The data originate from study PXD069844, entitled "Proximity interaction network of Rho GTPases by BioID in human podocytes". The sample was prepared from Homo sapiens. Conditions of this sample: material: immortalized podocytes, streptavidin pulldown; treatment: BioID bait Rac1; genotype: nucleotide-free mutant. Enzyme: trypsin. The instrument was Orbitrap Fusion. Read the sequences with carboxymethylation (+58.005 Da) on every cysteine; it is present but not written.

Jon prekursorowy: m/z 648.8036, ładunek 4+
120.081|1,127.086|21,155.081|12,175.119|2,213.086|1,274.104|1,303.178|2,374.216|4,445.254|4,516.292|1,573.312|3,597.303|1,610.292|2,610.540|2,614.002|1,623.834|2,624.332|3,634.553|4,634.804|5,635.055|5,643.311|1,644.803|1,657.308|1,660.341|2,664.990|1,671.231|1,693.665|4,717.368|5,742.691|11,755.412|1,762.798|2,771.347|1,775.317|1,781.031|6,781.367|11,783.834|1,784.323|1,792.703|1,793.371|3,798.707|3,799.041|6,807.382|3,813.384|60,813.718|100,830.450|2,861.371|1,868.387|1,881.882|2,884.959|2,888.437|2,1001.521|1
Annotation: 175.119 y1 | 303.178 y3 | 374.216 y4 | 445.254 y5 | 516.292 y6 | 573.312 y7 | 660.341 y8 | 717.368 y9 | 830.450 y10 | 755.412 y16^2 | 693.665 y21^3 | 742.691 y22^3 | 781.031 y23^3 | 813.384 y24^3 | 610.292 y24^4 | 634.553 y25^4 | 155.081 b2 | 881.882 b16^2 | 643.311 y8-NH3 | 775.317 b14-NH3^2 | 127.086 a2 | 213.086 PD internal | 671.231 PDFSSD(na) internal | 120.081 imm. F | 610.540 y24^4 iso1 | 634.804 y25^4 iso1 | 635.055 y25^4 iso2 | 781.367 y23^3 iso1 | 813.718 y24^3 iso1
Best candidate: GPPDFSSDEEREPTPVLGSGAAAAGR, carrying a sodium ion in place of a proton (+21.982 Da) at an undetermined site
Estimated confidence: 90%
Protein: Lamina-associated polypeptide 2, isoform alpha (TMPO, P42166)